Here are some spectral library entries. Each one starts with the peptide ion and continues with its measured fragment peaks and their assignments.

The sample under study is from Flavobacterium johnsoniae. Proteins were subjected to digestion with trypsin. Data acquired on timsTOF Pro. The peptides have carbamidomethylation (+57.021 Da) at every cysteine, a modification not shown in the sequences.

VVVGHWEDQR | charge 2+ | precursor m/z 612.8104
(1224.617, 1.000) precursor
(1026.470, 0.549) y8
(927.411, 0.374) y7
(733.324, 0.264) y5
(303.178, 0.251) y2
(870.388, 0.207) y6
(922.444, 0.165) b8
(1125.562, 0.092) y9
(547.246, 0.086) y4
(464.708, 0.076)
(418.205, 0.068) y3
(492.291, 0.068) b5
(464.299, 0.058) a5
(724.307, 0.056)
(1008.478, 0.037) y8-H2O
(625.236, 0.034)
(452.243, 0.022)
(650.369, 0.022)
(286.147, 0.022) y2-NH3
(895.457, 0.020)
(1032.521, 0.019)
(886.406, 0.019)
(603.806, 0.019) precursor-H2O^2
(568.197, 0.018)
(678.364, 0.017) b6
(478.730, 0.017)
(937.402, 0.016)
(910.373, 0.016) y7-NH3
(481.235, 0.016)
(455.694, 0.015) y7-NH3^2
(1031.712, 0.015)
(708.355, 0.014)
(908.349, 0.014)
(127.405, 0.014)
(298.215, 0.014) b3
(581.637, 0.014)
(381.172, 0.014)
(446.690, 0.013)
(872.385, 0.013)
(558.250, 0.013)
(211.142, 0.013)
(295.152, 0.013)
(510.211, 0.012) internal GHWE
(276.146, 0.012)
(966.470, 0.012)
(362.651, 0.012)
(554.764, 0.012) y9-NH3^2
(538.406, 0.012)
(574.244, 0.011)
(420.214, 0.011)
(807.404, 0.011) b7
(447.879, 0.011)
(932.097, 0.011)
(1090.570, 0.011)
(825.369, 0.010)
(1011.452, 0.010)
Estimated confidence: 99%

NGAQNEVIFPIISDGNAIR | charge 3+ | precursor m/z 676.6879
(845.442, 1.000) y8
(732.362, 0.952) y7
(1055.576, 0.624) y10
(847.439, 0.538)
(826.399, 0.376) b8
(645.331, 0.314) y6
(696.292, 0.299) b7-NH3
(944.496, 0.289)
(1203.654, 0.250)
(530.308, 0.199) y5
(614.258, 0.191) b6
(698.366, 0.187)
(411.238, 0.163)
(1071.524, 0.163)
(973.467, 0.156) b9
(679.273, 0.141)
(958.520, 0.137) y9
(713.320, 0.115) b7
(1351.655, 0.106)
(1919.015, 0.100)
(810.373, 0.099)
(482.302, 0.095)
(298.138, 0.093)
(812.390, 0.084)
(585.312, 0.081)
(827.421, 0.079) y8-H2O
(626.296, 0.078)
(656.347, 0.077)
(943.511, 0.076)
(535.174, 0.073)
(712.364, 0.072)
(1267.667, 0.064)
(605.967, 0.061)
(601.831, 0.059) y11^2
(503.258, 0.058)
(557.584, 0.053)
(681.341, 0.052)
(956.464, 0.051) b9-NH3
(710.314, 0.051)
(1001.568, 0.050)
(529.291, 0.050)
(685.288, 0.050)
(808.394, 0.050) b8-H2O
(553.268, 0.050)
(456.225, 0.050)
(789.452, 0.049)
(781.314, 0.049)
(697.313, 0.048)
(399.710, 0.048)
(343.184, 0.048)
(1060.612, 0.047)
(862.435, 0.047)
(660.290, 0.045)
(423.234, 0.045) y8^2
(536.589, 0.043)
(600.270, 0.042)
(631.246, 0.042)
(471.223, 0.042)
(922.412, 0.042)
(679.860, 0.042)
(581.273, 0.041)
(371.208, 0.040)
(243.104, 0.039) b3
(820.463, 0.039)
Estimated confidence: 99%

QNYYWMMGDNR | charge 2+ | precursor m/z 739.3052
(1460.598, 1.000)
(909.371, 0.742) y7
(723.292, 0.712) y6
(1477.590, 0.473) precursor
(592.251, 0.470) y5
(1072.431, 0.426) y8
(461.211, 0.317) y4
(389.146, 0.260) b3-NH3
(406.171, 0.254) b3
(552.210, 0.252) b4-NH3
(730.298, 0.230) precursor-H2O^2
(524.213, 0.187)
(1235.495, 0.161) y9
(943.524, 0.151)
(361.153, 0.149)
(911.374, 0.145)
(1442.547, 0.110)
(830.436, 0.092)
(569.234, 0.078) b4
(289.162, 0.069) y2
(551.225, 0.064) b4-H2O
(507.187, 0.064)
(388.162, 0.063) b3-H2O
(726.296, 0.061)
(710.295, 0.060)
(756.306, 0.053)
(243.111, 0.053) b2
(869.340, 0.052) b6-NH3
(506.224, 0.044)
(886.353, 0.043) b6
(687.238, 0.041)
(350.153, 0.041) internal YW
(451.163, 0.041)
(378.177, 0.038) a3
(441.192, 0.034)
(506.292, 0.034)
(322.149, 0.034)
(647.378, 0.033)
(541.240, 0.033) a4
(1237.493, 0.032)
(805.374, 0.032)
(630.324, 0.032)
(1458.810, 0.030)
(1056.603, 0.030)
(503.274, 0.029)
(404.195, 0.028) y3
(576.231, 0.028)
(892.335, 0.027) y7-NH3
(1171.462, 0.027)
(737.303, 0.027) b5-H2O
(919.481, 0.026)
(722.279, 0.025)
(1305.570, 0.025)
(609.279, 0.024)
(1173.423, 0.024)
(755.321, 0.022) b5
(547.236, 0.022)
(1074.434, 0.022) b8
(209.047, 0.021)
(536.185, 0.021)
(535.297, 0.021)
(358.204, 0.021)
(706.277, 0.021) y6-NH3
(315.152, 0.020)
Estimated confidence: 99%

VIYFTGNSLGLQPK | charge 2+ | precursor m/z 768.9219
(1014.560, 1.000) y10
(1161.628, 0.780) y11
(913.514, 0.707) y9
(1324.698, 0.495) y12
(542.329, 0.383) y5
(376.224, 0.337) b3
(1143.627, 0.253) y11-H2O
(655.386, 0.244)
(742.449, 0.237) y7
(283.143, 0.235) internal YF-CO
(311.140, 0.234) internal YF
(1518.841, 0.224)
(523.290, 0.206) b4
(856.485, 0.201) y8
(663.351, 0.191) b6-H2O
(1305.651, 0.186)
(1307.698, 0.177)
(1437.780, 0.169) y13
(871.492, 0.146)
(244.165, 0.133) y2
(709.381, 0.124)
(606.329, 0.108) b5-H2O
(1289.642, 0.108)
(354.216, 0.099) y3-H2O
(662.849, 0.085) y12^2
(555.265, 0.085)
(495.278, 0.081)
(979.519, 0.079)
(213.160, 0.078) b2
(493.244, 0.070)
(507.783, 0.067) y10^2
(412.192, 0.067)
(738.351, 0.064)
(734.381, 0.064)
(652.356, 0.062)
(1126.529, 0.061)
(377.167, 0.060)
(691.355, 0.059)
(394.180, 0.059)
(643.340, 0.058)
(1063.520, 0.058)
(751.418, 0.056)
(669.396, 0.055)
(525.292, 0.054)
(1016.568, 0.052)
(996.538, 0.052) y10-H2O
(897.508, 0.051)
(581.822, 0.051)
(1420.775, 0.050)
(681.371, 0.049) b6
(997.528, 0.048) y10-NH3
(1147.606, 0.048) b11-H2O
(807.925, 0.045)
(372.213, 0.045)
(737.426, 0.044)
(936.456, 0.044)
(360.234, 0.044)
(331.188, 0.043)
(1499.734, 0.041)
(1107.582, 0.039)
(1350.721, 0.037)
(636.293, 0.036)
(862.391, 0.036)
(1081.516, 0.036)
Estimated confidence: 99%